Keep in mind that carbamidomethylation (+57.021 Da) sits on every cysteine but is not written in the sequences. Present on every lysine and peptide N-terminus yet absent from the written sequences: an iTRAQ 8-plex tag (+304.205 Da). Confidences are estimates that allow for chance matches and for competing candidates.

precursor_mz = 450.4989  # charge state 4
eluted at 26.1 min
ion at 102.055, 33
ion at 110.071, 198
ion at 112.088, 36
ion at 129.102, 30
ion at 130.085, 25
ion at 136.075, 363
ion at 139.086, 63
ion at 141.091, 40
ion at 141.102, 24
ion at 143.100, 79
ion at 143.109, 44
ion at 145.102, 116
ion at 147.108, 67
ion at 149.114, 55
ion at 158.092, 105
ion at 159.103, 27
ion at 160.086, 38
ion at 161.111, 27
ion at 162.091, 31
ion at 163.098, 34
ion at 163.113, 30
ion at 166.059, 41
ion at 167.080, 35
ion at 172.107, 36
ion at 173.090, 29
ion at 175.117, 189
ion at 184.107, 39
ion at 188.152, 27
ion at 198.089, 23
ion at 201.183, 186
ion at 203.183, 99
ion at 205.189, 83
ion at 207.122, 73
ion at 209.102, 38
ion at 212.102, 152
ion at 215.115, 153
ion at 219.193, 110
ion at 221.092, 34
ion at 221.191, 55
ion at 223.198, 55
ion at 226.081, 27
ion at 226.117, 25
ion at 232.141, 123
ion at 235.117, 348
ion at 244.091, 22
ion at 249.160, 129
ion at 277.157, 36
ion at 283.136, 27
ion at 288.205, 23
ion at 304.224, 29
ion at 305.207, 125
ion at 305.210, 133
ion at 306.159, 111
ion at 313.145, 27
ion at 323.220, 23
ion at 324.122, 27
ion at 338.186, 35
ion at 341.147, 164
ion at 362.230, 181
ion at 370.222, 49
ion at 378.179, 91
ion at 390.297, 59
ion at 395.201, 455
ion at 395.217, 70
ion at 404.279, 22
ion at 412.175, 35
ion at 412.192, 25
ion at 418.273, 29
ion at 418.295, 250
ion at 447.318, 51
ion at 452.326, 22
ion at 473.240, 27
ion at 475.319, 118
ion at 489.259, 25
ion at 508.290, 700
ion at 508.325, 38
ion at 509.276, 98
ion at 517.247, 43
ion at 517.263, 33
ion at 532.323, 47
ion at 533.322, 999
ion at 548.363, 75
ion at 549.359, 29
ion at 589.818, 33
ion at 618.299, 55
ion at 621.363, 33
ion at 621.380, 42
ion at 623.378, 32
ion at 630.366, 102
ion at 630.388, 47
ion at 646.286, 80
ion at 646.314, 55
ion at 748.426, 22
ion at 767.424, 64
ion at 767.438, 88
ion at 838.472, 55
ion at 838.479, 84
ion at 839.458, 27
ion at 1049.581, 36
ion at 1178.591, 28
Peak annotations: 175.12 -> y1 +R, 232.14 -> y2 +G, 395.20 -> y3 +Y, 508.29 -> y4 +L, 621.38 -> y5 +I, 418.30 -> b1 +I, 533.32 -> b2 +D, 630.37 -> b3 +P, 767.44 -> b4 +H, 838.47 -> b5 +A, 1049.58 -> b7 +PN, 1178.59 -> b8 +E, 589.82 -> b8(2+), 158.09 -> y1-NH3, 215.12 -> y2-NH3, 378.18 -> y3-NH3, 390.30 -> a1, 184.11 -> internal PN-CO, 209.10 -> internal HA, 212.10 -> internal PN, 221.09 -> internal YG, 226.08 -> internal NE-H2O, 235.12 -> internal PH, 244.09 -> internal NE, 249.16 -> internal LY-CO, 277.16 -> internal LY, 341.15 -> internal PNE, 102.06 -> immonium E, 110.07 -> immonium H, 112.09 -> immonium R-NH3, 136.08 -> immonium Y, 305.21 -> cleaved tag
Match: IDPHAPNEILYGR
ID confidence: 0.99
Modifications: only the fixed ones | Elemental formula: C74[13C]7H127N22[15N]O23 | Precursor error: -0.9 ppm | Matched intensity: 60% | Backbone bonds with an ion: 11 of 12 | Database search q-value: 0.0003 | Protein: Glutathione S-transferase LANCL1 (LANCL1, A0ABI7Z5W9) | Location: 152-164 | Stretches of unproven order: P6-N7

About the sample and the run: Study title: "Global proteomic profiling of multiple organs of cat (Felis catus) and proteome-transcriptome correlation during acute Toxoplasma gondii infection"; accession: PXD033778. The biological material was derived from Felis catus. The sample: time: 7 days post-infection. The proteins underwent trypsin digestion. Instrument = TripleTOF 5600.